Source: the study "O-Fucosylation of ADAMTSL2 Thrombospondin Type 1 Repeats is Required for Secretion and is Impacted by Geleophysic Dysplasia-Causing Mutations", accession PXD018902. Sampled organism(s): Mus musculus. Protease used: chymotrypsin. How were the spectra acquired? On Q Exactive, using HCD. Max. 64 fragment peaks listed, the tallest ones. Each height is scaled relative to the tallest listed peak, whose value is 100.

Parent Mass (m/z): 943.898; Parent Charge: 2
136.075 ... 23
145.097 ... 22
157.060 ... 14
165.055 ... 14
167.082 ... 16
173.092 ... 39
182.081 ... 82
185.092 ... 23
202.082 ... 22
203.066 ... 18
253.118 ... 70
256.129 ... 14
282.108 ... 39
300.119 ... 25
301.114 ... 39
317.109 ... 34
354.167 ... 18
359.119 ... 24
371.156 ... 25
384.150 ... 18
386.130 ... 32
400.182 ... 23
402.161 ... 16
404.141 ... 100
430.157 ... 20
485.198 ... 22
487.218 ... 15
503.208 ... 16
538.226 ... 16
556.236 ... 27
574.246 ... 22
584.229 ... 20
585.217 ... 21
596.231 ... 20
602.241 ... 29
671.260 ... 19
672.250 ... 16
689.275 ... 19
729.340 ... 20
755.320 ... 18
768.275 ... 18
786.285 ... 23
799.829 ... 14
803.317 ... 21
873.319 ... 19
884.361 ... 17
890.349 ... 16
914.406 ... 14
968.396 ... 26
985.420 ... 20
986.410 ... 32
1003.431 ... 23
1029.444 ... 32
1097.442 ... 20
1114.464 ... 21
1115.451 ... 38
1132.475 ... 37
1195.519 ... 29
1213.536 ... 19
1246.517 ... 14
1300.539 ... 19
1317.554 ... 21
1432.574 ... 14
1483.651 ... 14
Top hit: SDNSPTSNSLEGGADTTAY
Confidence: high, 99%
Modified residues: none
Formula: C75H115N21O36
Bonds covered: 15 of 18
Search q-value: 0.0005
Organism: Mus musculus
Measured neutral mass: 1885.781 Da
Cleavage: one end was not made by the enzyme
Fragment annotation:
imm(Y) 136.075
int(TA-CO) 145.097
int(SP-H2O) 167.082
int(TA) 173.092
y1+ 182.081
int(SP) 185.092
int(NS) 202.082
b2+ 203.066
y2+ 253.118
int(GGAD) 301.114
b3+ 317.109
y3+ 354.167
b4-H2O+ 386.130
int(NSPT) 400.182
b4+ 404.141
a6+ 574.246
b6-H2O+ 584.229
b6-NH3+ 585.217
b6+ 602.241
b7-H2O+ 671.260
b7-NH3+ 672.250
b7+ 689.275
y8+ 755.320
b8-NH3+ 786.285
b8+ 803.317
b9-NH3+ 873.319
y9+ 884.361
b9+ 890.349
b10-H2O+ 985.420
b10-NH3+ 986.410
b10+ 1003.431
b11-H2O+ 1114.464
b11-NH3+ 1115.451
b11+ 1132.475
b13+ 1246.517
b14-NH3+ 1300.539
b14+ 1317.554
b15+ 1432.574
y15+ 1483.651